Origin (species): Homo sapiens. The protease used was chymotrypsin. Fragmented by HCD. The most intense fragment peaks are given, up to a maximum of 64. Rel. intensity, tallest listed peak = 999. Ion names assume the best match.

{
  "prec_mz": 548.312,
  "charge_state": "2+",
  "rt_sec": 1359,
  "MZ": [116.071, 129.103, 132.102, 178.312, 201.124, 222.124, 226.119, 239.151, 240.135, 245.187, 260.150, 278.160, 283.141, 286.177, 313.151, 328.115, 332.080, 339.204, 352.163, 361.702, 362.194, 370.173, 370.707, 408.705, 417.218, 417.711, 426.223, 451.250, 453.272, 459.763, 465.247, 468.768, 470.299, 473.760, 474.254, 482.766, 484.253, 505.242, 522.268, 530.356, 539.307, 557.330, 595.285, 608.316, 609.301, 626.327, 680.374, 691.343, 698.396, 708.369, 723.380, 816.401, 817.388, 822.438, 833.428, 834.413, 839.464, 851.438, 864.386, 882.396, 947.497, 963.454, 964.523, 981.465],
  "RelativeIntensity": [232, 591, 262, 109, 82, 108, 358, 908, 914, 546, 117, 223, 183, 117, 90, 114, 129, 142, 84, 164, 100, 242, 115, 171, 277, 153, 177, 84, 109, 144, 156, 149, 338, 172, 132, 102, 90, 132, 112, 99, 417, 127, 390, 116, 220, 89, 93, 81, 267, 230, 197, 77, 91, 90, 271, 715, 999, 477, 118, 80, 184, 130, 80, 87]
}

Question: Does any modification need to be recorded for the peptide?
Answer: No, none.

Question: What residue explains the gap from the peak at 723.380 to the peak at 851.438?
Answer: gap=128.058; residue=glutamine (Q); residue mass=128.059

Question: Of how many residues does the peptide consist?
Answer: 10 residues long.

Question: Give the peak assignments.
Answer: 132.102: y1, 226.119: internal PQ, 239.151: b2-H2O, 240.135: b2-NH3, 245.187: y2, 283.141: internal PGQ, 313.151: internal QSP, 339.204: internal PQL, 362.194: b7^2+, 370.173: internal PGQS, 417.218: b8-H2O^2+, 417.711: b8-NH3^2+, 426.223: b8^2+, 453.272: y4-NH3, 470.299: y4, 473.760: b9-H2O^2+, 474.254: b9-NH3^2+, 482.766: b9^2+, 522.268: b5-NH3, 539.307: p-H2O^2+, 557.330: y5, 595.285: internal PGQSPQ, 608.316: b6-H2O, 609.301: b6-NH3, 626.327: b6, 723.380: b7, 822.438: y8-NH3, 833.428: b8-H2O, 834.413: b8-NH3, 839.464: y8, 851.438: b8, 947.497: b9-NH3, 964.523: b9

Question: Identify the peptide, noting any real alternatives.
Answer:
1. QKPGQSPQLL 99%

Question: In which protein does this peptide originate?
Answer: Immunoglobulin kappa variable 2D-28 (IGKV2D-28, P01615), residues 63 to 72; it is shared, with other genes numbering 2.

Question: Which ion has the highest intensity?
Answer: m/z 839.464 = y8; the last 8 residues (PGQSPQLL), charge 1+.

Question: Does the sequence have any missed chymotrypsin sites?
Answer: Yes; the enzyme missed 1, after L9.